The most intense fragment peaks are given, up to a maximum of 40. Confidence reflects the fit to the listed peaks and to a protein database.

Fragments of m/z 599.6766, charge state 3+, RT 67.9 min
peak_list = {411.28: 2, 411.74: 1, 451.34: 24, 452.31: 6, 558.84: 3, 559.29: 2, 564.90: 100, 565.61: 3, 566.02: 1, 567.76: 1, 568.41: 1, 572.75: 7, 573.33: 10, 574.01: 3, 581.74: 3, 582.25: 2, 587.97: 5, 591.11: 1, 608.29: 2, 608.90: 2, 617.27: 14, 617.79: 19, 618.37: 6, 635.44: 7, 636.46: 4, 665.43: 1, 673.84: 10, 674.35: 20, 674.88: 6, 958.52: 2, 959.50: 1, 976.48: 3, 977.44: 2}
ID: [+304.2071]-VQQGDGSWALK[+304.2071]
Assignment confidence: fairly high, 90%
Modified residues: a TMTpro tag on the N-terminus and a TMTpro tag on K11
Molecular formula: C68[13C]14H131N17[15N]4O23
Monoisotopic mass: 1796.0078 Da
Share of listed intensity explained: 35%
Bond coverage: 4 of 10
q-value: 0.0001
Species: Streptomyces formicae
Fragment matches:
- 411.28: y4^2
- 451.34: y1
- 452.31: y1 isotope
- 572.75: b8-18^2
- 581.74: b8^2
- 617.79: b9^2
- 635.44: y3
- 636.46: y3 isotope
- 674.35: b10^2
- 976.48: b7
- 977.44: b7 isotope

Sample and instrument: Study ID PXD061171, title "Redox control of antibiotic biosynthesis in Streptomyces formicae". Organism(s): Streptomyces formicae. Sample details: material: whole-cell biomass; medium: SFM agar; time: 5 days growth. The proteins underwent trypsin digestion. Instrument = Orbitrap Eclipse; fragmentation = CID. Fragment m/z values are accurate only to about 0.5.